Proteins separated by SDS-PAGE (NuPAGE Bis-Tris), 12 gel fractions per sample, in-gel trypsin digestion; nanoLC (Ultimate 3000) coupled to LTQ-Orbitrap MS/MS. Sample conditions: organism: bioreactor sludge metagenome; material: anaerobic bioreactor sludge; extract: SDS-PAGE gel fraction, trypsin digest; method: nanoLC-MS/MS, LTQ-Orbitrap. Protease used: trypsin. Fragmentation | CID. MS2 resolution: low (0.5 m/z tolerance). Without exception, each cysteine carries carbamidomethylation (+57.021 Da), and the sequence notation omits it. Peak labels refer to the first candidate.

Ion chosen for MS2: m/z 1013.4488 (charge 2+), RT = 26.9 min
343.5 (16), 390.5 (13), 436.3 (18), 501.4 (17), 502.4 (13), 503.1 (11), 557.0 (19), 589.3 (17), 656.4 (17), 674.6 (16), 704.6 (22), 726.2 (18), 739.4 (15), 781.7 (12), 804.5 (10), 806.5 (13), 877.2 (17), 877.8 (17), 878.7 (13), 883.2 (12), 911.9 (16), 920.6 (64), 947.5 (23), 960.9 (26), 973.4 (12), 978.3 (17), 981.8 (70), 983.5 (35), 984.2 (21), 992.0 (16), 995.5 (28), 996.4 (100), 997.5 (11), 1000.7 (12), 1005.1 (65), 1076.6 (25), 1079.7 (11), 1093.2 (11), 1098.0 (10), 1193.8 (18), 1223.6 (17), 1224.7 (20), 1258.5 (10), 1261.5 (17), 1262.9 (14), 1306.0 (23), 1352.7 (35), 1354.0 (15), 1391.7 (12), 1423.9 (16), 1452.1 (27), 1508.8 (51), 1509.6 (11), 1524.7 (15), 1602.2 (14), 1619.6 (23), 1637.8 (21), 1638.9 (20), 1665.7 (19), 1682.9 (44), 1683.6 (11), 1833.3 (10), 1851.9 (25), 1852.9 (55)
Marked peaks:
mz,ion
502.4,y4
704.6,y6
947.5,y8
1076.6,y9
1223.6,y10
1352.7,y11
1508.8,y13
877.2,y15^2
920.6,y16^2
674.6,b7
1524.7,b14
1851.9,b17
656.4,b7-H2O
1637.8,y14 or b15
1509.6,y13+i
Hits:
* SVSDEGVEM[Oxidation]ENEDSLTLR, probability 0.99
PTMs: oxidation on M9
Elemental formula: C80H132N22O37S
Precursor error: -0.7 ppm
Backbone bonds with an ion: 10 of 17
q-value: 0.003
Observed mass: 2024.883 Da